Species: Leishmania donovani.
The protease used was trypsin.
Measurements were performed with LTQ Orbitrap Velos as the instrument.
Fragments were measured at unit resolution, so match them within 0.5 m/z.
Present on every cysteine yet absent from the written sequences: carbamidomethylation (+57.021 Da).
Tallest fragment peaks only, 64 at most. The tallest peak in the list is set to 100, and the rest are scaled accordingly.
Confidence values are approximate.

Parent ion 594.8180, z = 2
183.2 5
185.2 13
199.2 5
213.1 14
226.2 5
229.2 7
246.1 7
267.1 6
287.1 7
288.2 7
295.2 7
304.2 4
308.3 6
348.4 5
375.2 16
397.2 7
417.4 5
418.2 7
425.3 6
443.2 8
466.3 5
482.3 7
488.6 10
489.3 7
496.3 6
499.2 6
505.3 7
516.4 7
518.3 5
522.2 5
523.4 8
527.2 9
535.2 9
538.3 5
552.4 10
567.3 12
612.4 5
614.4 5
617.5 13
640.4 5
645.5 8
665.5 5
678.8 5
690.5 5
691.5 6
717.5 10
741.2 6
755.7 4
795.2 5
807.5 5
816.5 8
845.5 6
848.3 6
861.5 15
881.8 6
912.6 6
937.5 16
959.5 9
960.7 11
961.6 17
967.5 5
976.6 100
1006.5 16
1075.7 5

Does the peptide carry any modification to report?
Negative.

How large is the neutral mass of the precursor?
Multiplying (m/z − 1.00728) by 2 gives a neutral mass of 1187.621 Da.

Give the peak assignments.
y3 375.2, y6 690.5, y8 861.5, y9 976.6, b2 213.1, b5 499.2, b6 614.4, y9-NH3 959.5, b5-NH3 482.3, a2 185.2, y4 or y9++ 488.6

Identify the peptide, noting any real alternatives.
{"IVDGNDSLSLR": 0.99}

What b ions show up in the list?
b2, b5 and b6.

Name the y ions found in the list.
y3, y6, y8 and y9.

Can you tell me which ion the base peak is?
The ion observed at m/z 976.6 is y9. It represents the last 9 residues (DGNDSLSLR), charge 1+.